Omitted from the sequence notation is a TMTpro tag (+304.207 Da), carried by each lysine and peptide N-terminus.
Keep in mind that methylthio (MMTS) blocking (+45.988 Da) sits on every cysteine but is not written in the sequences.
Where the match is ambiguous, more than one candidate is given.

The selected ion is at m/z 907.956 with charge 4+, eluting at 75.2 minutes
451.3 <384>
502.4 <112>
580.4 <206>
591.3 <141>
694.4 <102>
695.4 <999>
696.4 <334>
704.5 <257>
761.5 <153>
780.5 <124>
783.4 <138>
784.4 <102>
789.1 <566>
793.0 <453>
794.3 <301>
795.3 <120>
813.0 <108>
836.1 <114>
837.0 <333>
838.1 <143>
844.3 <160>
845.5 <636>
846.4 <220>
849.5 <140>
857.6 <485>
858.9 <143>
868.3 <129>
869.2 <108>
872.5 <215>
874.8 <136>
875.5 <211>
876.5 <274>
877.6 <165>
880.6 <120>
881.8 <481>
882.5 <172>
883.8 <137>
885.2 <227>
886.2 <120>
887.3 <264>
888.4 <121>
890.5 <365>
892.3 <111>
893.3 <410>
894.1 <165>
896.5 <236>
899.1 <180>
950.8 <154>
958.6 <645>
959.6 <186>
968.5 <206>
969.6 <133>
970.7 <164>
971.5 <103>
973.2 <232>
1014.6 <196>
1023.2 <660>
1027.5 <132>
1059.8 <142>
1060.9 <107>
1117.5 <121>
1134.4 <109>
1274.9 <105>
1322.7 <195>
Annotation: 451.3 [y1 +K] | 580.4 [y2 +E] | 695.4 [y3 +D] | 794.3 [y4 +V] | 968.5 [y6 +SS] | 793.0 [y12++] | 857.6 [y13++ +E] | 970.7 [y15++ +LL] | 591.3 [b3 +SQA] | 704.5 [b4 +L] | 761.5 [b5 +G] | 875.5 [b6 +N] | 1117.5 [b8 +QN] | 789.1 [b12++] | 845.5 [b13++ +I] | 958.6 [b15++ +LL] | 1023.2 [b16++ +E] | 1274.9 [b21++] | 893.3 [b14-H2O++] | 696.4 [y3 isotope] | 795.3 [y4 isotope] | 969.6 [y6 isotope]
Best candidate: SQALGNQNSENEILLEGDDDTLSSVDEK
Reliability: very strong, 99%
Modifications: only the fixed ones
Molecular formula: C138[13C]14H248N36[15N]4O61
Share of listed intensity explained: 52%
Cleavages seen: 15 of 27
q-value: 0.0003

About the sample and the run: Species sampled: Homo sapiens. Conditions of this sample: strain: neuroblastoma cell line expressing inducible ALK-BirA*; material: cells; extract: streptavidin pull-down of biotinylated proteins. Peptides were generated by digestion with trypsin. Fragmentation was carried out by CID, with Orbitrap Fusion Lumos as the instrument. Fragment masses are of low resolution, good to about 0.5 m/z.